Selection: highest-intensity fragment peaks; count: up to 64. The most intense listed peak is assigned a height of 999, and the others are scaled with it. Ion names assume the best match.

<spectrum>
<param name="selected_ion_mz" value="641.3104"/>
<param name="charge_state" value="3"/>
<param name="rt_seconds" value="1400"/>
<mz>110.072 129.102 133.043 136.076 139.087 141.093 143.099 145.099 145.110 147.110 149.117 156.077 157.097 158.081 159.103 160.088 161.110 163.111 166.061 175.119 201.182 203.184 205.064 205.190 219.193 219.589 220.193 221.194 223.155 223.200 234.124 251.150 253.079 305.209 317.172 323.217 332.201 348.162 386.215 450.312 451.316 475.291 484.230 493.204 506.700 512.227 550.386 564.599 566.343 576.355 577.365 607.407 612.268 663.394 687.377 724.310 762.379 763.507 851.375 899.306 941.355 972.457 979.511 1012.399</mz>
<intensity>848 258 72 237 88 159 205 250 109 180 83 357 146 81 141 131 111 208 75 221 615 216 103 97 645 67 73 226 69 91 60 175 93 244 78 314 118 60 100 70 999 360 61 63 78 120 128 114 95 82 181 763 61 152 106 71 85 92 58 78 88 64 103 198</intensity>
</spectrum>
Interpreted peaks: y1+ +K[iTRAQ8plex] (451.316), y2+ +V (550.386), y3+ +G (607.407), y5+ +GV (763.507), b4+ (512.227), b6+ +PD (724.310), b8+ +C[Carbamidomethyl]G (941.355), b9+ +A (1012.399), b9++ (506.700), a4+ (484.230), imm H (110.072), imm C(cam) (133.043)
Candidates: {"IC[Carbamidomethyl]THPDC[Carbamidomethyl]GAM[Oxidation]GVGVK[iTRAQ8plex]": 0.99}
Chemical formula: C72[13C]7H132N23[15N]O25S3 | Calculated mass: 1920.9163 Da | Precursor error: -3.6 ppm | Matched intensity: 30% | Cleavages seen: 8 of 14 | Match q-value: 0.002 | Protein: Uncharacterized protein (C7M84_024661, A0A3R7NAX5) | Organism: Penaeus vannamei | Order not shown by the fragments: I1-H4, P5-D6, C7-G8, G11-V12

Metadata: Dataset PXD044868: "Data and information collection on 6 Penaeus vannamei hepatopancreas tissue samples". This sample is of Penaeus vannamei origin. Sample details: material: hepatopancreas; treatment: white spot syndrome virus infection; time: 12 h post infection. Digestion enzyme: trypsin. Data were collected on Q Exactive HF.